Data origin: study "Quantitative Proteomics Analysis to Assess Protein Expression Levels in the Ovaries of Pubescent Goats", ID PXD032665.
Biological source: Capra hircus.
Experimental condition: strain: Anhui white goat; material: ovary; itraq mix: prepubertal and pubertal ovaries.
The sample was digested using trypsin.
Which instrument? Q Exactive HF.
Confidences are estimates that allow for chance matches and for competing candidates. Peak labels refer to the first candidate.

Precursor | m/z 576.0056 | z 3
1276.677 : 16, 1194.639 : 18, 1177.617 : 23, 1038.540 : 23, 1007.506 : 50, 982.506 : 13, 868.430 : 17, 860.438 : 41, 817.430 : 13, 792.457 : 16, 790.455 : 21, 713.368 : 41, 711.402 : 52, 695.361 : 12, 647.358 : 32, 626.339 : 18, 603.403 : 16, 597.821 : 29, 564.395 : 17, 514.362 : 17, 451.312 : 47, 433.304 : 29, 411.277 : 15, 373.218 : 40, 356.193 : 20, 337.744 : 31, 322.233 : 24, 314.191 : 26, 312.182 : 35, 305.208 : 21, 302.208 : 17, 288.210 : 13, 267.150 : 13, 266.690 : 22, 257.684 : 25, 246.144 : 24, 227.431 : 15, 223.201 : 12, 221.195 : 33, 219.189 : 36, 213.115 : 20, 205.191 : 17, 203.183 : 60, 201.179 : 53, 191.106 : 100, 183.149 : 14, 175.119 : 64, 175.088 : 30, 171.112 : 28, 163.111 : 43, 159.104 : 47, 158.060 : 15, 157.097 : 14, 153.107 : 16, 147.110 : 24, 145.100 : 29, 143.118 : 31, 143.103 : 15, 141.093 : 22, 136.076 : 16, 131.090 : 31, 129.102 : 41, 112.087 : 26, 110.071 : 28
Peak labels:
175.119 → y1 +R
373.218 → y3 +PT
1194.639 → y10
597.821 → y10++
647.358 → y11++ +V
433.304 → b1 +[iTRAQ8plex]-K
266.690 → b2++ +V
603.403 → b3 +A
302.208 → b3++
356.193 → y3-NH3
626.339 → y5-NH3
713.368 → y6-NH3
860.438 → y7-NH3
1007.506 → y8-NH3
1177.617 → y10-NH3
1276.677 → y11-NH3
514.362 → b2-H2O
257.684 → b2-H2O++
112.087 → imm R-NH3
Top candidate: [iTRAQ8plex]-KVAVFFSNRPTR (0.65); else something else (0.35)